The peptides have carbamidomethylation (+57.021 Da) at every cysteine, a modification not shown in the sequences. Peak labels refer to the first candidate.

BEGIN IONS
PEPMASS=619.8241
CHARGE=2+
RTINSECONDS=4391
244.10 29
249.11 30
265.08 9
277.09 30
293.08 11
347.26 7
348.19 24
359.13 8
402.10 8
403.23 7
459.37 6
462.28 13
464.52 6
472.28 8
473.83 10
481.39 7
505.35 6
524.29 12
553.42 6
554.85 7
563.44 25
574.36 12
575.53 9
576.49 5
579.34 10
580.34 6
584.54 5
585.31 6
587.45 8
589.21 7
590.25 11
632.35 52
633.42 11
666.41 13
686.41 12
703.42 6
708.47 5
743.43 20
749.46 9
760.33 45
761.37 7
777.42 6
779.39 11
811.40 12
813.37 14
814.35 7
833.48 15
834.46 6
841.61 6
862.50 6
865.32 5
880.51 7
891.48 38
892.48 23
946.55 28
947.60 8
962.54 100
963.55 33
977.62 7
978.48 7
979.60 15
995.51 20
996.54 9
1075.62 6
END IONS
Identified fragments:
a2 249.11
b2 277.09
y3 347.26
b3 348.19
y4 462.28
y10 2+ 563.44
a5 579.34
b5-H2O 589.21
b5-NH3 590.25
y6 632.35
y6 13C 633.42
y7-NH3 743.43
y7 760.33
y7 13C 761.37
b7 777.42
y8 891.48
b8 892.48
y9 962.54
y9 13C 963.55
b10-NH3 1075.62
Proposed peptide: LYAMQGLDLSK
Certainty: 99%
Modified residues: none
Molecular formula: C55H91N13O17S
Calculated monoisotopic mass: 1237.6377 Da
Bond coverage: 7 of 10
Protein's organism: Mesomycoplasma hyopneumoniae

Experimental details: Species in the dataset: Mesomycoplasma hyopneumoniae 232 and Mycoplasma feriruminatoris. Conditions of this sample: strain: 232; material: cells; medium: Hayflick medium without glucose with 0.5% sodium pyruvate; time: 48 h growth. Digestion was done with trypsin. MS2 spectra: CID, acquired on LTQ Orbitrap Velos. MS2 resolution: low (0.5 m/z tolerance).